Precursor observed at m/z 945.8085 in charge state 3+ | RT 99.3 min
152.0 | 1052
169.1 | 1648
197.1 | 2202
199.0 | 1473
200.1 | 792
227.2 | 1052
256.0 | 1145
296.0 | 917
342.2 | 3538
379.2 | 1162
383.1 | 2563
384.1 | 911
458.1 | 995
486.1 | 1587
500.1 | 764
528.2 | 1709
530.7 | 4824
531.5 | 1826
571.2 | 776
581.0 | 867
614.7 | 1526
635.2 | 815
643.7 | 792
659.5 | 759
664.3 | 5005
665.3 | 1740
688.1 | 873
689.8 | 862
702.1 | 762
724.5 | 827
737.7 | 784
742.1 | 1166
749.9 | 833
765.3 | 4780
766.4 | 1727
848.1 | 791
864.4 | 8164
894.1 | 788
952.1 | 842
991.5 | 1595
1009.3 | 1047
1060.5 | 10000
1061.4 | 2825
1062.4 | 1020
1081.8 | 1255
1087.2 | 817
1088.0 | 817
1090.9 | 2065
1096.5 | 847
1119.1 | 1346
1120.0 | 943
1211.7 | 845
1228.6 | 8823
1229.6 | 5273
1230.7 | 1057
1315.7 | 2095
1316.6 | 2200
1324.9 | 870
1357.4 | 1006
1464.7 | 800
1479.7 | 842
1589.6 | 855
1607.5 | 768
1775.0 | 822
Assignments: 383.1 = y3 +HAR | 664.3 = y6 +PAL | 765.3 = y7 +T | 864.4 = y8 +V | 1060.5 = y10 +PV | 530.7 = y10^2 | 1228.6 = y12 +PA | 1315.7 = y13 +S | 1090.9 = y22^2 | 1119.1 = y23^2 +G | 227.2 = b2 +LL | 342.2 = b3 +D | 528.2 = b5 +AD | 643.7 = b14^2 | 1607.5 = b17 +AYS | 500.1 = a5 | 571.2 = a6 | 635.2 = b14-18^2 or b14-17^2 | 384.1 = y3+i | 665.3 = y6+i | 766.4 = y7+i | 1061.4 = y10+i
Sequence: LLDADAGPNTGGM(ox)GAYSPAPVVTPALHAR - 99%
PTMs: oxidation on M13
Formula: C123H195N35O40S
Precursor mass error: +0.5 ppm
Share of listed intensity explained: 58%
Protein match: Phosphoribosylamine--glycine ligase (purD, Q0KD60)
Location: 216-244
Taxon: Cupriavidus necator
Neutral mass: 2834.404 Da
Order not shown by the fragments: A4-D5, P8-G14, A15-Y16, P18-A19, P20-V21, P24-L26, H27-R29

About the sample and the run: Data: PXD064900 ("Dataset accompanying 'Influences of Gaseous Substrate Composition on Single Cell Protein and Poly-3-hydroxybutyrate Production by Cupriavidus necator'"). Sample species: Cupriavidus necator H16. Recorded for this sample: strain: H16 (ATCC 17699); material: cell pellet; medium: defined minimal medium DSM 55 modified. Digested with trypsin. The instrument used was Orbitrap Fusion Lumos. Fragment m/z values are accurate only to about 0.5.